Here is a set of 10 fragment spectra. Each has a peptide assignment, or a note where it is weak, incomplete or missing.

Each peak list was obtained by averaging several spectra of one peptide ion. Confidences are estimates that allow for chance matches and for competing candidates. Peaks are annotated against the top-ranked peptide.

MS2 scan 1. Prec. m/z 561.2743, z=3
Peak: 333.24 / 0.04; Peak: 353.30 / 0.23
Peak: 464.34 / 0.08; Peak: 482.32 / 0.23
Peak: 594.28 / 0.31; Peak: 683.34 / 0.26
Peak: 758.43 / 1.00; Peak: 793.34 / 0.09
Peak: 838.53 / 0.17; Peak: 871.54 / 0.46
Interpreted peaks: 353.30: y3+, 482.32: y4+, 758.43: y6+, 871.54: y7+, 683.34: b6+, 464.34: y4-H2O+, 594.28: b5-H2O+, 333.24: b6-H2O++, 793.34: b7-H2O+
What it could be:
  M[+15.9949]TESFAQLFEESL[+6.0201]K - 0.90

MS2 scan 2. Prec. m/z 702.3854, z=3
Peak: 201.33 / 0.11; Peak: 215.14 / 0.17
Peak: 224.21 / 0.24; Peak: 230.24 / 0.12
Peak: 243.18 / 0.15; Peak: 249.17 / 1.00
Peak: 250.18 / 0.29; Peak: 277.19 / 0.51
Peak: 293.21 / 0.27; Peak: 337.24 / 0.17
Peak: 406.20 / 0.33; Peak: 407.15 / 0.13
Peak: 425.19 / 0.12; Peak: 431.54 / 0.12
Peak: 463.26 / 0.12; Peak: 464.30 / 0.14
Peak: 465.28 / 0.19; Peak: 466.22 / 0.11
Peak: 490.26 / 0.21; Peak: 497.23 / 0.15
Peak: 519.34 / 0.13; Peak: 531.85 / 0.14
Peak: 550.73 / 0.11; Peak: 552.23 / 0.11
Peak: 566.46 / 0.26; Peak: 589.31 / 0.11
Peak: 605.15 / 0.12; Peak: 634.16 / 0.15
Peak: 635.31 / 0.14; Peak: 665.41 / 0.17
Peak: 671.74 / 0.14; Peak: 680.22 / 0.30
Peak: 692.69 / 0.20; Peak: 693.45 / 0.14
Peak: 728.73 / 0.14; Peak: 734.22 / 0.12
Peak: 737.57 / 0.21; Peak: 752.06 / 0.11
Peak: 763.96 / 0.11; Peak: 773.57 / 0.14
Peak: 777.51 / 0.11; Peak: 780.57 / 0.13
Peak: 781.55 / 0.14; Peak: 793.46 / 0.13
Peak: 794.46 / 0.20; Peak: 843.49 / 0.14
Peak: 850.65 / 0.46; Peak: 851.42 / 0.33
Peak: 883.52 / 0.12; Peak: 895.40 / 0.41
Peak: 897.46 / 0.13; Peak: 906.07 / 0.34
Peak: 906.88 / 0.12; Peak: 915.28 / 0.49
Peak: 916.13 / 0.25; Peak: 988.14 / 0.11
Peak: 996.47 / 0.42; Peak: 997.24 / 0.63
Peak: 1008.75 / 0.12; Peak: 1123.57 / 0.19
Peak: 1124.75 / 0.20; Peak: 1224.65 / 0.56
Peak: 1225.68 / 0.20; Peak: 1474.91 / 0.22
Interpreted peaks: 337.24: y3+, 465.28: y4+, 566.46: y5+, 665.41: y6+, 780.57: y7+, 895.40: y8+, 1123.57: y10+, 1224.65: y11+, 490.26: y13+++, 850.65: y15++, 915.28: y16++, 996.47: y17++, 277.19: b2+, 406.20: b3+, 519.34: b4+, 906.07: y16-H2O++, 249.17: a2+, 407.15: b3+ M+1, 1225.68: y11+ M+1
What it could be:
  IYELL[+6.0201]DKTDIDDVTQL[+6.0201]AK - 0.99

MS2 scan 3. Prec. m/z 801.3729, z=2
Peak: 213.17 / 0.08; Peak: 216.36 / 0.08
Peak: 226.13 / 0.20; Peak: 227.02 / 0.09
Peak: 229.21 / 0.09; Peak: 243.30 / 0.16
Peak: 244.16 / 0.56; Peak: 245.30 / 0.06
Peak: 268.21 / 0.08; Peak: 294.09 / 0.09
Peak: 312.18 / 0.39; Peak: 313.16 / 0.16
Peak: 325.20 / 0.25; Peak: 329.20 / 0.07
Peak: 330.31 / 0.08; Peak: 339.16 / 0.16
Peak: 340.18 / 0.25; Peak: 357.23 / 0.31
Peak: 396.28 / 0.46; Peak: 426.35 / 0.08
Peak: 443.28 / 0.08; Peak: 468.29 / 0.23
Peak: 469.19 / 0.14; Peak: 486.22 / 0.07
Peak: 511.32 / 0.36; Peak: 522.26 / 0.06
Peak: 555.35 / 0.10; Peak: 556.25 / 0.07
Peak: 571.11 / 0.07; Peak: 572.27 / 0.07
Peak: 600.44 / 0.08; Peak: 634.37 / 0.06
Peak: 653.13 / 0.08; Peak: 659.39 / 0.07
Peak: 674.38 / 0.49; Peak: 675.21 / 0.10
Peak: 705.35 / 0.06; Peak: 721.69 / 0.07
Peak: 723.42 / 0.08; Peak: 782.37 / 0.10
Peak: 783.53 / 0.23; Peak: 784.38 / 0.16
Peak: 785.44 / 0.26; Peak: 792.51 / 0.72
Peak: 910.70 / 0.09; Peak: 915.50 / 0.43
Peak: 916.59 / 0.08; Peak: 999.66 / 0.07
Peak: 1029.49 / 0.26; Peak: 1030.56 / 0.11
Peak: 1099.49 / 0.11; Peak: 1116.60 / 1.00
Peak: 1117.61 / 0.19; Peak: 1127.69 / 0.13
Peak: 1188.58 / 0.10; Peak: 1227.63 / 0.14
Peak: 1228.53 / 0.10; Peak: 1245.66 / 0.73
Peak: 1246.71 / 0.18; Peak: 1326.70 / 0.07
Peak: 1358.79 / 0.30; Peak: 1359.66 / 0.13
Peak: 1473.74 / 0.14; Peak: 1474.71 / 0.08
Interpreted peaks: 915.50: y8+, 1029.49: y9+, 1116.60: y10+, 1245.66: y11+, 1358.79: y12+, 1473.74: y13+, 244.16: b2+, 357.23: b3+, 486.22: b4+, 1099.49: y10-NH3+, 1227.63: y11-H2O+, 226.13: b2-H2O+, 339.16: b3-H2O+, 340.18: b3-NH3+, 468.29: b4-H2O+, 555.35: b5-H2O+, 329.20: a3+, 659.39: a6+, 792.51: prec-H2O++, 916.59: y8+ M+1, 1030.56: y9+ M+1, 1117.61: y10+ M+1, 1228.53: y11-H2O+ M+1, 1246.71: y11+ M+1, 1359.66: y12+ M+1, 1474.71: y13+ M+1
What it could be:
  QDIESNL[+6.0201]QYDAGDK - 0.90

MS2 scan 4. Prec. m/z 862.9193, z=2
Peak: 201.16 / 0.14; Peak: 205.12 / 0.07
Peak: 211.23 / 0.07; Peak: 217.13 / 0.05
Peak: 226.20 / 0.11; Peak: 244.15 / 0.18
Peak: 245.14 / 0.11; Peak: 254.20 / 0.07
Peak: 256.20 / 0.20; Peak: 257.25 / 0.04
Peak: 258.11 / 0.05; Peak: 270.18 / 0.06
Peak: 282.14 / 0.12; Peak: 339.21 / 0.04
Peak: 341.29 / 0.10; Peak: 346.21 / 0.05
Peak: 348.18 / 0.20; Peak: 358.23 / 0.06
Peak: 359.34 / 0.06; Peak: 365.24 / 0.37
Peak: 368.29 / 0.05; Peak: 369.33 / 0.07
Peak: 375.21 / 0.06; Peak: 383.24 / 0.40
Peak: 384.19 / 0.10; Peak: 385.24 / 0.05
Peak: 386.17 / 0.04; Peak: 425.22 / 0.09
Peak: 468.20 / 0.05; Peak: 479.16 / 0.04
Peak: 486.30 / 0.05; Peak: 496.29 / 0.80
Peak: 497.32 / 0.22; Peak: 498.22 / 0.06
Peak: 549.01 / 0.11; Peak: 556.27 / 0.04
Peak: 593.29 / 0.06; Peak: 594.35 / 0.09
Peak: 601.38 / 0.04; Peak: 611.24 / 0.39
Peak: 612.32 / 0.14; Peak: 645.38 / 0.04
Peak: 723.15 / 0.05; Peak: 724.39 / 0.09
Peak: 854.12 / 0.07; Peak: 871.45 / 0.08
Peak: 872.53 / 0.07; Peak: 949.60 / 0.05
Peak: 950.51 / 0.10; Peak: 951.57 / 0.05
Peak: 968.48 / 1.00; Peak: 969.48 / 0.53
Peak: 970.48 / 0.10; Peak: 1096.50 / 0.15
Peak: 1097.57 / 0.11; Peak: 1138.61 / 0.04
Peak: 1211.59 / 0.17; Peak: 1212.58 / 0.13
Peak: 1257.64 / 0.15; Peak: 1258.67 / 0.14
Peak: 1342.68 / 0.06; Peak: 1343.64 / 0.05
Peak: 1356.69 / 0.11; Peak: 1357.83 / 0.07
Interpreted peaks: 425.22: y3+, 496.29: y4+, 611.24: y5+, 724.39: y6+, 871.45: y7+, 968.48: y8+, 1211.59: y10+, 1342.68: y11+, 282.14: b3+, 383.24: b4+, 244.15: y2-H2O+, 479.16: y4-NH3+, 593.29: y5-H2O+, 950.51: y8-H2O+, 365.24: b4-H2O+, 254.20: a3+, 486.30: a5+, 601.38: a6+, 549.01: y9++ or b10-H2O++, 1096.50: y9+ or b10-H2O+, 854.12: prec-H2O++, 384.19: b4+ M+1, 497.32: y4+ M+1, 951.57: y8-H2O+ M+1, 969.48: y8+ M+1, 1343.64: y11+ M+1
What it could be:
  Q[-17.0265]AVTMDKPFLN[+0.9840]AYSR - 0.99

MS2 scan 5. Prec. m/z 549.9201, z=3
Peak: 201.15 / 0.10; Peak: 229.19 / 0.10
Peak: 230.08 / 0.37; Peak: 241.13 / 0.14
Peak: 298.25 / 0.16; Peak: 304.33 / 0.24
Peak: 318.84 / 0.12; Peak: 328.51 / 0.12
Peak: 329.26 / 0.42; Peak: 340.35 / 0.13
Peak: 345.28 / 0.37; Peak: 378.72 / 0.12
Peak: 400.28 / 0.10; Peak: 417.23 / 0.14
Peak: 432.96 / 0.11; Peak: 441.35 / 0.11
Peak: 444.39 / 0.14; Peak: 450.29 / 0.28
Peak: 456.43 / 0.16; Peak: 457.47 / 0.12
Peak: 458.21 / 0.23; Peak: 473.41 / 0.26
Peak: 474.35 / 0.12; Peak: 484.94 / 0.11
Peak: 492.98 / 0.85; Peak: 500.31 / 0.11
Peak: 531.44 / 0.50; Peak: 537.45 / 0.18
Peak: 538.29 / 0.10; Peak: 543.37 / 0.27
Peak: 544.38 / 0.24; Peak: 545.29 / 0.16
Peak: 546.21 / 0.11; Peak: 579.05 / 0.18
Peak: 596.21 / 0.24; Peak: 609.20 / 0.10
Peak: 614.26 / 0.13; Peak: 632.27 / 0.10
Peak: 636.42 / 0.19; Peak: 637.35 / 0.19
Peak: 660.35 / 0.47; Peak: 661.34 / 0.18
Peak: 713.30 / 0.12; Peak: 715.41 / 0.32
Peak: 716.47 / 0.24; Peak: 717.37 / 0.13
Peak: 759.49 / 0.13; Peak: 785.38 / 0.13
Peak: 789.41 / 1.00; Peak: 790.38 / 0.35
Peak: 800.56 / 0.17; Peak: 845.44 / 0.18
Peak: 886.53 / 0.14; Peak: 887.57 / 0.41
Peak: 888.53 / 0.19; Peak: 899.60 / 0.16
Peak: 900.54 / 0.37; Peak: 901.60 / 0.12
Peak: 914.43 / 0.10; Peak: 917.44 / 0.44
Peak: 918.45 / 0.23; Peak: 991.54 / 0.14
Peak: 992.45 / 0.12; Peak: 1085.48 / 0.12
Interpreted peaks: 304.33: y2+, 417.23: y3+, 531.44: y4+, 660.35: y5+, 789.41: y6+, 917.44: y7+, 230.08: b2+, 329.26: b3+, 458.21: b4+, 632.27: b6+, 400.28: y3-NH3+, 614.26: b6-H2O+, 713.30: b7-H2O+, 661.34: y5+ M+1, 790.38: y6+ M+1, 918.45: y7+ M+1
What it could be:
  NDVESSVQEENLER - 0.99

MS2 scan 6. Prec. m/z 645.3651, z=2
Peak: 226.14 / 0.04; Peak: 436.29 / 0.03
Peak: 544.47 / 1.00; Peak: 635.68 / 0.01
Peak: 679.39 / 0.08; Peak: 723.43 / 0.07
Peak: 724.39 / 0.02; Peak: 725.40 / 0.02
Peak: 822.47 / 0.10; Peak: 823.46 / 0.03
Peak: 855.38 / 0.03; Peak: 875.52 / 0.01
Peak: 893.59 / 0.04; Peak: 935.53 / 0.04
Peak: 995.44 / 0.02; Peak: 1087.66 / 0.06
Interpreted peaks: 893.59: y8+, 1087.66: y10+, 544.47: y10++, 875.52: y8-H2O+
What it could be:
  MAPPQISAEVL[+6.0201]K - 0.90

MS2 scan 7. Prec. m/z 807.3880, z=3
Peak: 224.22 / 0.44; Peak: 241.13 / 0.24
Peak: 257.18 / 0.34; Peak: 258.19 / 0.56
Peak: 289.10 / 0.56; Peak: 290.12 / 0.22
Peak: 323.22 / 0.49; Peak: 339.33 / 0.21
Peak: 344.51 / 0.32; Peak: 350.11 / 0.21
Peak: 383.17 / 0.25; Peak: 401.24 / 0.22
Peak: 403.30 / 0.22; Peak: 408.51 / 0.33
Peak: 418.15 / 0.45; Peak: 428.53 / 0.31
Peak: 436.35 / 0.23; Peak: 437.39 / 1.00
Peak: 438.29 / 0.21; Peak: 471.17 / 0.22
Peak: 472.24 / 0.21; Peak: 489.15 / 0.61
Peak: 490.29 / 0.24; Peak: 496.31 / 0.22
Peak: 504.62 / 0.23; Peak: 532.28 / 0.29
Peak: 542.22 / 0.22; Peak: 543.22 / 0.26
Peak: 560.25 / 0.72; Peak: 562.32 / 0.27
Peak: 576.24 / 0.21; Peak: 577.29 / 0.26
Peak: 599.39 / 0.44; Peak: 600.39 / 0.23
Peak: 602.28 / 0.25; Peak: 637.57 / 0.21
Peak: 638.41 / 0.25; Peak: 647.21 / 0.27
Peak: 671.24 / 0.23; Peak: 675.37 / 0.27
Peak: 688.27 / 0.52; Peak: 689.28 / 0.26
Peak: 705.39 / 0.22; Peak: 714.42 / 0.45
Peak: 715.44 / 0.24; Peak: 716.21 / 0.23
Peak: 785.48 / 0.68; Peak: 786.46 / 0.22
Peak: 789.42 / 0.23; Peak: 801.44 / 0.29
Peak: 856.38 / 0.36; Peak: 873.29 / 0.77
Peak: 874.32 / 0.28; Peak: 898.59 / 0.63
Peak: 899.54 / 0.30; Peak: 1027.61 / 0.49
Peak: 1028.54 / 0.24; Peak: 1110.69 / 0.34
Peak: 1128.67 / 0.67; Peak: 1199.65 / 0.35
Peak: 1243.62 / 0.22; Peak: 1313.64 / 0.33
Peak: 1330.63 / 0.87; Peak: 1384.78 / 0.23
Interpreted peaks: 436.35: y4+, 599.39: y5+, 714.42: y6+, 785.48: y7+, 898.59: y8+, 1027.61: y9+, 1128.67: y10+, 1199.65: y11+, 1313.64: y12+, 1384.78: y13+, 289.10: b2+, 418.15: b3+, 489.15: b4+, 560.25: b5+, 688.27: b6+, 873.29: b8+, 647.21: b12++, 471.17: b4-H2O+, 542.22: b5-H2O+, 543.22: b5-NH3+, 671.24: b6-NH3+, 602.28: b11-H2O++, 801.44: prec-H2O+++, 490.29: b4+ M+1, 689.28: b6+ M+1, 715.44: y6+ M+1, 786.46: y7+ M+1, 874.32: b8+ M+1, 899.54: y8+ M+1, 1028.54: y9+ M+1
What it could be:
  C[+57.0215]QEAAQQGYANATELADYL[+6.0201]VAK - 0.99

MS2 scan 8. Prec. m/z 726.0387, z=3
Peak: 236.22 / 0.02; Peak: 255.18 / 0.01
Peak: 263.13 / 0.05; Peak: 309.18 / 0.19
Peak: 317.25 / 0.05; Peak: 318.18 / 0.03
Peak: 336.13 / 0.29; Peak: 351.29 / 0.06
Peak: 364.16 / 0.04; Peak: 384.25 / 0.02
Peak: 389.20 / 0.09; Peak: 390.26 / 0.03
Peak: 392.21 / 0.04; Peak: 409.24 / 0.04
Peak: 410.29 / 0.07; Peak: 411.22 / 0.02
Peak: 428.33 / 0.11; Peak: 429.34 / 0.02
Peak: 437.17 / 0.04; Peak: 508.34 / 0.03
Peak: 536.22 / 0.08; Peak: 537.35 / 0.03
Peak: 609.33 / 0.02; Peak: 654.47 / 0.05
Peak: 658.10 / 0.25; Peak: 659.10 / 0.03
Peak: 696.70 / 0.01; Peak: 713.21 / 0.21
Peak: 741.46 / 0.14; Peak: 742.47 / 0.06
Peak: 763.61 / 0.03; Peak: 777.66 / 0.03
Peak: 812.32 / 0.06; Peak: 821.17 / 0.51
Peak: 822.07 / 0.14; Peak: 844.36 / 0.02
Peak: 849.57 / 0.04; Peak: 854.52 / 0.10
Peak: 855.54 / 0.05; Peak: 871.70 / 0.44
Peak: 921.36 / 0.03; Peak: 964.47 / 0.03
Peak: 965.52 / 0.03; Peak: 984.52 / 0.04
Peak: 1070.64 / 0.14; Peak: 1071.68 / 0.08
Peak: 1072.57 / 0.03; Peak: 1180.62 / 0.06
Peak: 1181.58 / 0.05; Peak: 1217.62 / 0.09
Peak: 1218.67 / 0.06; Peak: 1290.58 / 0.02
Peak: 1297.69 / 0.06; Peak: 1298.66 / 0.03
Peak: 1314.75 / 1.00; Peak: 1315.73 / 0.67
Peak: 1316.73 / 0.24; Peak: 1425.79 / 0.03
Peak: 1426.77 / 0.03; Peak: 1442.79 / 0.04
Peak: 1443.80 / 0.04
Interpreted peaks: 854.52: y7+, 1070.64: y9+, 1217.62: y10+, 1314.75: y11+, 658.10: y11++, 1442.79: y12+, 821.17: y14++, 871.70: y15++, 336.13: b3+, 536.22: b5+, 1297.69: y11-NH3+, 1425.79: y12-NH3+, 844.36: b8-H2O+, 537.35: b5+ M+1, 855.54: y7+ M+1, 1071.68: y9+ M+1, 1218.67: y10+ M+1, 1298.66: y11-NH3+ M+1, 1315.73: y11+ M+1, 1426.77: y12-NH3+ M+1, 1443.80: y12+ M+1
What it could be:
  GDYVTPTQPFSEL[+6.0201]SFRPTK - 0.90

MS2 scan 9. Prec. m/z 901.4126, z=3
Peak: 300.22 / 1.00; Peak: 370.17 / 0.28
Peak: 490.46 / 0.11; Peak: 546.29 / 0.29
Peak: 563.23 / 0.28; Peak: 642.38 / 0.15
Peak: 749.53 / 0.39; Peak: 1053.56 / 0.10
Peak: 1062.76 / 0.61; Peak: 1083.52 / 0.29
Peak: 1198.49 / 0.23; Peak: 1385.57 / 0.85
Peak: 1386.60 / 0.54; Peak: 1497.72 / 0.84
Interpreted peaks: 1083.52: y9+, 1497.72: y13+, 749.53: y13++, 1062.76: y19++, 1053.56: y19-H2O++
What it could be:
  EGDNYVVLSDILGDEDHL[+6.0201]GDMDFK - 0.60

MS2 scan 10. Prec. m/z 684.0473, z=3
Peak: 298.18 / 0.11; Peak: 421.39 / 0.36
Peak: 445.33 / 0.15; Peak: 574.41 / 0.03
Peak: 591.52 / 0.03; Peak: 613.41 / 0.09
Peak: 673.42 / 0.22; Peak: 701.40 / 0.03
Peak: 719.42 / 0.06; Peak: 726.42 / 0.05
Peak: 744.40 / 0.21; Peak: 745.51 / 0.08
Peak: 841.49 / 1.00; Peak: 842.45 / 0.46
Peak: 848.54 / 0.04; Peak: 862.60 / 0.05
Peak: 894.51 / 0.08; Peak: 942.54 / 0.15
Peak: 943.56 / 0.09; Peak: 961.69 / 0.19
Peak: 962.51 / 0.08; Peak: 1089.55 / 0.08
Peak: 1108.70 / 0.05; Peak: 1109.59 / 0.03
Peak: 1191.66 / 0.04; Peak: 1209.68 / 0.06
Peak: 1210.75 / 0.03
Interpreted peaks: 445.33: y4+, 673.42: y6+, 744.40: y7+, 841.49: y8+, 421.39: y8++, 942.54: y9+, 1089.55: y10+, 719.42: b7+, 961.69: b9+, 1108.70: b10+, 1209.68: b11+, 726.42: y7-H2O+, 701.40: b7-H2O+, 1191.66: b11-H2O+, 745.51: y7+ M+1, 842.45: y8+ M+1, 962.51: b9+ M+1, 1109.59: b10+ M+1, 1210.75: b11+ M+1
What it could be:
  L[+6.0201]TKPATTLEFTPAEVAAQR - 0.90

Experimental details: The origin of the sample is Escherichia coli. Precursors were fragmented using HCD. Fragment tolerance: 0.5 m/z.